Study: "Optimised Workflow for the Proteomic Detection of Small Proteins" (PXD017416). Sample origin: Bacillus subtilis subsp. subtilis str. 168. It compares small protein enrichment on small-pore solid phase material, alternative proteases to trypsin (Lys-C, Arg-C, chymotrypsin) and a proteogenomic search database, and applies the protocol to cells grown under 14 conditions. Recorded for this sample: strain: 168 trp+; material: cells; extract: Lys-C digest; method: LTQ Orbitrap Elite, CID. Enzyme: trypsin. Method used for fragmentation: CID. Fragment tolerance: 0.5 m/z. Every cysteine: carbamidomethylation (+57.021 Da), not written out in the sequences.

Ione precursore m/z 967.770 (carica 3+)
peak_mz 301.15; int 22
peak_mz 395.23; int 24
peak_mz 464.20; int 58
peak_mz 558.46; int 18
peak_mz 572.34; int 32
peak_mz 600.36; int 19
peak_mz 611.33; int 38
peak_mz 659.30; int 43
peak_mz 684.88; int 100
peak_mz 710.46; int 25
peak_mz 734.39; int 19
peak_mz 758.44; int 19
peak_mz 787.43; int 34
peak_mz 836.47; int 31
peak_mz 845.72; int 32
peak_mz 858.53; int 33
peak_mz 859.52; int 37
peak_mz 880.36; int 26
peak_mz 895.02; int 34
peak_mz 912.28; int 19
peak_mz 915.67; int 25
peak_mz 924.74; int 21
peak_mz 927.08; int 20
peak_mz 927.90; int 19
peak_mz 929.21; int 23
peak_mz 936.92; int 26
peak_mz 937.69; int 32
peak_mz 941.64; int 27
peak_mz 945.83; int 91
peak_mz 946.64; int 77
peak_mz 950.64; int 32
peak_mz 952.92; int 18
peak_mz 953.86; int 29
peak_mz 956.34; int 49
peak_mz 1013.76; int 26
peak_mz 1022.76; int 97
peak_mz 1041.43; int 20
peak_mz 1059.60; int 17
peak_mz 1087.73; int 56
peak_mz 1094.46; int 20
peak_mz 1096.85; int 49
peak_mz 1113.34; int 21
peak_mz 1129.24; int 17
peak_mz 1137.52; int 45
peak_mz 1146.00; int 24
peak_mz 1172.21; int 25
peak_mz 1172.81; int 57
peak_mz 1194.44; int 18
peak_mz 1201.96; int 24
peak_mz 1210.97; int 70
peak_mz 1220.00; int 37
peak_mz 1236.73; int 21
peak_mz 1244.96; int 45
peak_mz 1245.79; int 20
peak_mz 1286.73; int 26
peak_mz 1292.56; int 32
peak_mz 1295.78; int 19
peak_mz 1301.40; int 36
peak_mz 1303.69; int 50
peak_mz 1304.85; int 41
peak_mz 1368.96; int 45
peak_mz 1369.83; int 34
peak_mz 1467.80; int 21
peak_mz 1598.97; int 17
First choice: [Carbamyl]-GEAYFVDSNSVRVMDENSAQTYTFK, 90%
Monoisotopic mass: 2900.2923 Da; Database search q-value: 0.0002; Protein: Dihydrolipoyl dehydrogenase (pdhD, P21880); Protein positions: 117-141; Species: Bacillus subtilis; Measured neutral mass: 2900.288 Da; Order not fixed by the main ion series: G1-A3, D7-S8, N9-S10, D15-E16, T23-K25
Marked peaks:
peak_mz 301.15; int 22; id b3
peak_mz 395.23; int 24; id y3
peak_mz 464.20; int 58; id b4
peak_mz 558.46; int 18; id y4
peak_mz 572.34; int 32; id unassigned
peak_mz 600.36; int 19; id unassigned
peak_mz 611.33; int 38; id b5
peak_mz 659.30; int 43; id y5
peak_mz 684.88; int 100; id b12(2+)
peak_mz 710.46; int 25; id b6
peak_mz 734.39; int 19; id b13(2+)
peak_mz 758.44; int 19; id y13-H2O(2+) or y20-H2O(3+)
peak_mz 787.43; int 34; id y6
peak_mz 836.47; int 31; id unassigned
peak_mz 845.72; int 32; id y14(2+)
peak_mz 858.53; int 33; id y7
peak_mz 859.52; int 37; id unassigned
peak_mz 880.36; int 26; id unassigned
peak_mz 895.02; int 34; id y15(2+)
peak_mz 912.28; int 19; id b8
peak_mz 915.67; int 25; id unassigned
peak_mz 924.74; int 21; id unassigned
peak_mz 927.08; int 20; id unassigned
peak_mz 927.90; int 19; id unassigned
peak_mz 929.21; int 23; id unassigned
peak_mz 936.92; int 26; id unassigned
peak_mz 937.69; int 32; id unassigned
peak_mz 941.64; int 27; id unassigned
peak_mz 945.83; int 91; id y8
peak_mz 946.64; int 77; id unassigned
peak_mz 950.64; int 32; id unassigned
peak_mz 952.92; int 18; id unassigned
peak_mz 953.86; int 29; id unassigned
peak_mz 956.34; int 49; id unassigned
peak_mz 1013.76; int 26; id b18-H2O(2+)
peak_mz 1022.76; int 97; id b18(2+)
peak_mz 1041.43; int 20; id unassigned
peak_mz 1059.60; int 17; id y9
peak_mz 1087.73; int 56; id unassigned
peak_mz 1094.46; int 20; id unassigned
peak_mz 1096.85; int 49; id y19(2+)
peak_mz 1113.34; int 21; id b10 or b20-H2O(2+)
peak_mz 1129.24; int 17; id unassigned
peak_mz 1137.52; int 45; id unassigned
peak_mz 1146.00; int 24; id y20(2+)
peak_mz 1172.21; int 25; id unassigned
peak_mz 1172.81; int 57; id b21(2+)
peak_mz 1194.44; int 18; id b11-H2O
peak_mz 1201.96; int 24; id unassigned
peak_mz 1210.97; int 70; id unassigned
peak_mz 1220.00; int 37; id y21(2+)
peak_mz 1236.73; int 21; id unassigned
peak_mz 1244.96; int 45; id unassigned
peak_mz 1245.79; int 20; id unassigned
peak_mz 1286.73; int 26; id y11-NH3
peak_mz 1292.56; int 32; id unassigned
peak_mz 1295.78; int 19; id b23-H2O(2+)
peak_mz 1301.40; int 36; id y22(2+)
peak_mz 1303.69; int 50; id y11
peak_mz 1304.85; int 41; id unassigned
peak_mz 1368.96; int 45; id unassigned
peak_mz 1369.83; int 34; id unassigned
peak_mz 1467.80; int 21; id b13
peak_mz 1598.97; int 17; id b14